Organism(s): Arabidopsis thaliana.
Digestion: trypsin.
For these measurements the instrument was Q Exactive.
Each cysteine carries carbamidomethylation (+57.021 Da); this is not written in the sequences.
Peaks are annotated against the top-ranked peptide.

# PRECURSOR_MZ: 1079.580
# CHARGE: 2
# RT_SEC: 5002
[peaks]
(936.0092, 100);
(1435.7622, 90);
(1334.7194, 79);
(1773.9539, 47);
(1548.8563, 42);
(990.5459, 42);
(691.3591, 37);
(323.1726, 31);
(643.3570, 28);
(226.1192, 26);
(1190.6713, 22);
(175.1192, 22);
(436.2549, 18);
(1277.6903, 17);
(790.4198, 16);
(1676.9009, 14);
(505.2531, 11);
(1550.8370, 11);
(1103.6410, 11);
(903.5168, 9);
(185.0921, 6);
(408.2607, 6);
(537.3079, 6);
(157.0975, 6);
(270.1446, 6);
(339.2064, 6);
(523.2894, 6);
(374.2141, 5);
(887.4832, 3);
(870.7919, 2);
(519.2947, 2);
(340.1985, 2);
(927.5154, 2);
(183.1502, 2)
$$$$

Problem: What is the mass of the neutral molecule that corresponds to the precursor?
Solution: 2157.145 Da, found by subtracting 1.00728 from the m/z and multiplying the difference by 2.

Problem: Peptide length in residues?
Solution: 21 residues in total.

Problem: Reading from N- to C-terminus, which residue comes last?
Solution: It is arginine (R).

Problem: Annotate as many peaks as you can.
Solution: 175.1192 = y1, 374.2141 = y3, 505.2531 = y4, 691.3591 = y6, 790.4198 = y7, 903.5168 = y8, 990.5459 = y9, 1103.6410 = y10, 1190.6713 = y11, 1277.6903 = y12, 1334.7194 = y13, 1435.7622 = y14, 1548.8563 = y15, 1676.9009 = y16, 1773.9539 = y17, 887.4832 = y17++, 936.0092 = y18++, 270.1446 = b3-H2O, 157.0975 = int. SP-CO, 185.0921 = int. SP, 226.1192 = int. PQ, 323.1726 = int. PPQ, 339.2064 = int. PQL, 436.2549 = int. PPQL, 537.3079 = int. PPQLT

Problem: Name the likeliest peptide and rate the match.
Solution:
  LSSPPQLTGSSISLVSVMQAR	0.99

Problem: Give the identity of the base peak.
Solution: It is y18++ at m/z 936.0092: the last 18 residues (PPQLTGSSISLVSVMQAR), charge 2+.

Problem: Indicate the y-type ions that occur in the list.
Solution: y1, y3, y4, y6, y7, y8, y9, y10, y11, y12, y13, y14, y15, y16, y17 and y18.